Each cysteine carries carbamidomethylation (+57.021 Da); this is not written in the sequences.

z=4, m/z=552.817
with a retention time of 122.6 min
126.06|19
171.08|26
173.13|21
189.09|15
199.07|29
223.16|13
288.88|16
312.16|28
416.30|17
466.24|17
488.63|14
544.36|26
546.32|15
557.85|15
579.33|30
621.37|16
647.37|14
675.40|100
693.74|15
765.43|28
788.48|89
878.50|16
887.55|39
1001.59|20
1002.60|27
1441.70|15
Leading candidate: ESLASGHLLSVINVLMQLRK
Posterior probability: 90%
PTMs: none
Molecular formula: C97H170N28O28S
Monoisotopic mass: 2207.2460 Da
Share of listed intensity explained: 58%
Taxon: Trichoplusia ni
Neutral mass: 2207.239 Da
Labelled peaks:
126.06|19 unknown
171.08|26 unknown
173.13|21 unknown
189.09|15 a(2)
199.07|29 b(2)-H2O
223.16|13 unknown
288.88|16 unknown
312.16|28 b(3)-H2O
416.30|17 y(3)
466.24|17 unknown
488.63|14 unknown
544.36|26 y(4)
546.32|15 unknown
557.85|15 y(9)^2
579.33|30 unknown
621.37|16 unknown
647.37|14 unknown
675.40|100 y(5)
693.74|15 y(19)^3
765.43|28 unknown
788.48|89 y(6)
878.50|16 unknown
887.55|39 y(7)
1001.59|20 y(8)
1002.60|27 unknown
1441.70|15 unknown

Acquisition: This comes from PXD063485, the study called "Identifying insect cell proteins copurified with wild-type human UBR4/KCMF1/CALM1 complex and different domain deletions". The biological material was derived from Trichoplusia ni. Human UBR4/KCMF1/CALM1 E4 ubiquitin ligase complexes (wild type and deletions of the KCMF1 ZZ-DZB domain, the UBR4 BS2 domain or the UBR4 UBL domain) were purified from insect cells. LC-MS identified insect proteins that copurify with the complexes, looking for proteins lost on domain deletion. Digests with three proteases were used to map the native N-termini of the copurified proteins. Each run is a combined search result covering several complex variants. Conditions of this sample: strain: High Five cells; material: purified recombinant human UBR4/KCMF1/CALM1 complex with copurified insect proteins; extract: HisTrap affinity and size-exclusion purification. Digest: trypsin. MS/MS on Orbitrap Exploris 480, fragmentation by HCD.